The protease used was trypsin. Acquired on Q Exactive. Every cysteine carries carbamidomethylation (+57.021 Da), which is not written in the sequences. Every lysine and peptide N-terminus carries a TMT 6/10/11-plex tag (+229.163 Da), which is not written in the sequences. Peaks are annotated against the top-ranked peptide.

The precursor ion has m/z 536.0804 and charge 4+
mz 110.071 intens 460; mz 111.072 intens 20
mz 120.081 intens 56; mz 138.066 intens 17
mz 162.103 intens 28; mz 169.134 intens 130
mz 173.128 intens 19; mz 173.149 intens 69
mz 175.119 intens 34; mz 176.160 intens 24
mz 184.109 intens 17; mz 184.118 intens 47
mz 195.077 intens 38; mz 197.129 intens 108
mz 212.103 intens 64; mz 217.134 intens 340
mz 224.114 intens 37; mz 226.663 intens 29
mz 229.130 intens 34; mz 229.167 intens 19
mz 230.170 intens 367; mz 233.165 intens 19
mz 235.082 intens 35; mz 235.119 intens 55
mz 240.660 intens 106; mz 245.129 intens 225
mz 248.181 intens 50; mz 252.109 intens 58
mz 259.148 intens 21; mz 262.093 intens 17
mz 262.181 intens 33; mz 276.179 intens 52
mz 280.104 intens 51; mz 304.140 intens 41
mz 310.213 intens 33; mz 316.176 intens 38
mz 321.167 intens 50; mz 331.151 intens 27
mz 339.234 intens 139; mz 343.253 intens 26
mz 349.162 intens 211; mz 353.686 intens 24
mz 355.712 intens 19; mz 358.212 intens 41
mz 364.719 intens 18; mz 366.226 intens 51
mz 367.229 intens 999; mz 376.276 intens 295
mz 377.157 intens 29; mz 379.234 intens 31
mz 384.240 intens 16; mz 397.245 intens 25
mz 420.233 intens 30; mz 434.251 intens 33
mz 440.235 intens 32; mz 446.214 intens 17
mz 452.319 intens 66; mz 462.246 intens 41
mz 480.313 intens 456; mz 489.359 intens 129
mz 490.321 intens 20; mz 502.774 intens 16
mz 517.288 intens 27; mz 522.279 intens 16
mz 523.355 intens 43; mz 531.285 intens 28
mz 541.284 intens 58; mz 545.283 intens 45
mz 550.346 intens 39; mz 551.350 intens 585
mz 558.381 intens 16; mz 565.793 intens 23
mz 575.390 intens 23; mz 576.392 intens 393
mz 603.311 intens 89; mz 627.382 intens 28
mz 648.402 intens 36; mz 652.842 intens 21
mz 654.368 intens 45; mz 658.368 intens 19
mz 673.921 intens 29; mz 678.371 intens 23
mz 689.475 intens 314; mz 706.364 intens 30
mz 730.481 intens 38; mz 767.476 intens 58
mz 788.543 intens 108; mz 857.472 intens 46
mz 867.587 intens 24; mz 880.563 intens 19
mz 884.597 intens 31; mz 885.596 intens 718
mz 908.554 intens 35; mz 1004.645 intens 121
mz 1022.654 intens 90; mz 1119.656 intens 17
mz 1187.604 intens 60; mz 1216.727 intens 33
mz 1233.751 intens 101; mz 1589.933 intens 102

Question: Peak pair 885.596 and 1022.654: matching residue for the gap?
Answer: The difference is 137.058, which corresponds to histidine (H), residue mass 137.059.

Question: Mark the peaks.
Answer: 367.23: b1, 885.60: y6, 551.35: b3, 110.07: immonium H, 480.31: b2, 576.39: y3, 230.17: whole tag, 217.13: internal-PF-28, 689.48: y4, 376.28: y1, 245.13: internal-PF, 349.16: internal-PNH, 339.23: a1, 169.13: internal-PV-28, 489.36: y2, 1004.65: y7-18, 788.54: y5, 197.13: internal-PV, 240.66: b2^2+, 1233.75: y9, 1022.65: y7, 452.32: a2, 212.10: internal-PN, 252.11: internal-NH, 120.08: immonium F, 235.12: internal-HP, 276.18: b3^2+, 184.12: b1^2+, 545.28: internal-PNHPV, 523.36: a3, 462.25: internal-LPNH, 358.21: internal-PFL, 224.11: internal-NH-28, 648.40: b4, 908.55: b6, 310.21: internal-PVI, 1216.73: y9-17, 706.36: internal-PFLPNH, 673.92: y10^2+, 397.25: internal-PVIS, 867.59: y6-18, 658.37: internal-PNHPVI, 880.56: a6, 184.11: internal-PN-28, 446.21: internal-PNHP, 1119.66: b8, 558.38: y3-18

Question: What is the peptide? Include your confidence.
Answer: HLAPFLPNHPVISLK - secure